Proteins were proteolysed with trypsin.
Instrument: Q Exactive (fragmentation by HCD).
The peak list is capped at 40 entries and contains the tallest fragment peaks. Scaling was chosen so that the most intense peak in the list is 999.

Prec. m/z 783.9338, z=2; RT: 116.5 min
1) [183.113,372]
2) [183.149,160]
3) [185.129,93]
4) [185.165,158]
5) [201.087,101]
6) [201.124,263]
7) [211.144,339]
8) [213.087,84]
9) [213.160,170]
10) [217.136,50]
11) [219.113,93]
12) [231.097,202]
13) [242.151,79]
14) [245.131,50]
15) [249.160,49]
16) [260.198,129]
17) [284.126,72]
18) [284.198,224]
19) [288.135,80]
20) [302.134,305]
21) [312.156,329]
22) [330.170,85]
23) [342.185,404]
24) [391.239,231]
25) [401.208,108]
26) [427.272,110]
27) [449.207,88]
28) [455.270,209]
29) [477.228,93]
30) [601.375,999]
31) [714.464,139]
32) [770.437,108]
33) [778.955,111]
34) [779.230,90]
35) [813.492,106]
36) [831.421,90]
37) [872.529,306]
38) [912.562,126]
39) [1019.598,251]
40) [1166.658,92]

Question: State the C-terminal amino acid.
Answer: Lysine (K)

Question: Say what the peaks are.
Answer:
- y2 +LK, 260.20
- y3 +M, 391.24
- y5 +PL, 601.38
- y6 +L, 714.46
- y8 +SA, 872.53
- y9 +F, 1019.60
- y10 +F, 1166.66
- b2 +VT, 201.12
- b3 +E, 330.17
- b4 +A, 401.21
- b2-H2O, 183.11
- b3-H2O, 312.16
- internal-LP-CO, 183.15
- internal-AL, 185.13
- internal-EA, 201.09
- internal-LP, 211.14
- internal-TE-H2O, 213.09
- internal-LM-CO, 217.14
- internal-AF, 219.11
- internal-TE, 231.10
- internal-LM, 245.13
- internal-TEA-H2O, 284.13
- internal-TEA, 302.13
- internal-PLM, 342.19
- internal-TEAF, 449.21
- internal-LPLM, 455.27

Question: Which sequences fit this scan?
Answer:
* VTEAFFSALPLMLK	secure

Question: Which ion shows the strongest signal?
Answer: Assignment for m/z 601.375: y5, i.e. the last 5 residues (PLMLK), charge 1+.

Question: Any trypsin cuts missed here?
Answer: The peptide contains none.

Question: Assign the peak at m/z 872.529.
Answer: The peak at m/z 872.529 is y8: the last 8 residues (SALPLMLK), charge 1+.

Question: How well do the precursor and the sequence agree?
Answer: theoretical_mz=783.9336; error=+0.2 ppm.